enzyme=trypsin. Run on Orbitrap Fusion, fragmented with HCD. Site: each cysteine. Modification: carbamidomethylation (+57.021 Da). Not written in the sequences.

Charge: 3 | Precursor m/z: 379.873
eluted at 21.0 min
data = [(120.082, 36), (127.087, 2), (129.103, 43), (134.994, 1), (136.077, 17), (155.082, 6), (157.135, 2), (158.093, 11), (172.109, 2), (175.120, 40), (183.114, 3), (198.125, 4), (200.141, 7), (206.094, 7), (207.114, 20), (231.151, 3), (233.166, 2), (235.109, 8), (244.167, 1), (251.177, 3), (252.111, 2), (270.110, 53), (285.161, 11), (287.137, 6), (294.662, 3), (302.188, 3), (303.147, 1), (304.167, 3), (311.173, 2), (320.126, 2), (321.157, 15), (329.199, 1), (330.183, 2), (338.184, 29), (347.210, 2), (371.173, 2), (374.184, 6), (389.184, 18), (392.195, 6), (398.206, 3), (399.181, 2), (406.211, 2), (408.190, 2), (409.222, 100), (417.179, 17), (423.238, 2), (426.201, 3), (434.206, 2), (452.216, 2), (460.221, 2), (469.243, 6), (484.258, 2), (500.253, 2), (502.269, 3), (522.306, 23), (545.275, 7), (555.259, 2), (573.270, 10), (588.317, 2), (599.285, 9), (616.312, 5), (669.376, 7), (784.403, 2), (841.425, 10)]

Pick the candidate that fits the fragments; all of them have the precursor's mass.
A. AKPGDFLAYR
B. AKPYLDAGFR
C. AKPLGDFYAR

Candidate A: AKPGDFLAYR. Matched b and y ions by option: 10 for A, 3 for B and 4 for C.

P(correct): 0.95
Peak identities:
120.082 → imm(F)
127.087 → int PG-CO
136.077 → imm(Y)
155.082 → int PG
158.093 → y1-NH3
175.120 → y1
183.114 → b2-NH3
200.141 → b2
207.114 → int AY-CO
235.109 → int AY
270.110 → int PGD
320.126 → int GDF
321.157 → y2-NH3
338.184 → y2
392.195 → y3-NH3
398.206 → int KPGD
409.222 → y3
417.179 → int PGDF
452.216 → b5-NH3
469.243 → b5
522.306 → y4
588.317 → a6
599.285 → b6-NH3
616.312 → b6
669.376 → y5
784.403 → y6
841.425 → y7